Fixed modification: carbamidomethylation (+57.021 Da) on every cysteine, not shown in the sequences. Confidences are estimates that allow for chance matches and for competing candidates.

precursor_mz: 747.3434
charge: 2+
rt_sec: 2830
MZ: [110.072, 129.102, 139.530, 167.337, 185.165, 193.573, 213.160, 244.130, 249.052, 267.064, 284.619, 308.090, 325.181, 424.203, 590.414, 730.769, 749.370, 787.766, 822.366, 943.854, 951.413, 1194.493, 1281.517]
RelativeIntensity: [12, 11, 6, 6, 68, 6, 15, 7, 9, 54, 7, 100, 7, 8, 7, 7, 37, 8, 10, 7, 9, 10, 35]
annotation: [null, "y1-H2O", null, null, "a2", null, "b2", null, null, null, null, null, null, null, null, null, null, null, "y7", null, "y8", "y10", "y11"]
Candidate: VISNEECADSLEK, 90%
PTMs: only the fixed ones
Theoretical neutral mass: 1492.6715 Da
Bond coverage: 4 of 12
From protein: Coagulation factor, putative (8028246, B7PDD5)
Protein positions: 203-215
Organism: Ixodes scapularis
Residues the ladder does not order: V1-I2, N4-E5, C7-K13

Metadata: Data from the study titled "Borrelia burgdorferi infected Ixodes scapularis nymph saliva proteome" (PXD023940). Experimental condition: organism: Ixodes scapularis; material: saliva. Enzyme used for proteolysis: trypsin. The mass spectrometer was Q Exactive.